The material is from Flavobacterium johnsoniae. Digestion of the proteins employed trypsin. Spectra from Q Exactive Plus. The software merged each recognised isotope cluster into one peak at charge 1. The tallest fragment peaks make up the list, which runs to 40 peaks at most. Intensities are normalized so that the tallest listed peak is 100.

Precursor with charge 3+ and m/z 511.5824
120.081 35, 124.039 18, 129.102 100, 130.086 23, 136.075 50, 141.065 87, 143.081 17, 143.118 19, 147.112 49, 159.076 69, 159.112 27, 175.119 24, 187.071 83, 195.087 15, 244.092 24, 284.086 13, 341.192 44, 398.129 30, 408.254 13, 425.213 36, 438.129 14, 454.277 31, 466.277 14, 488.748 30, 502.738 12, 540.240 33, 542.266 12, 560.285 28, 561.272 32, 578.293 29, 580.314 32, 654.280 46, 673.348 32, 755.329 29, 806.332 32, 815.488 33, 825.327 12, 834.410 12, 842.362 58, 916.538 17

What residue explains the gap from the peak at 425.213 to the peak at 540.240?
The residue matching the gap of 115.027 is aspartate (D), residue mass 115.027.

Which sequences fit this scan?
- KFNTSISTNDSYR | 99%

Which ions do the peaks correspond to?
y7 at 842.362; imm Y at 136.075; y5 at 654.280; y3 at 425.213; imm F at 120.081; y4 at 540.240; b5 at 578.293; y6 at 755.329; b5-H2O at 560.285; y1 at 175.119; y7-NH3 at 825.327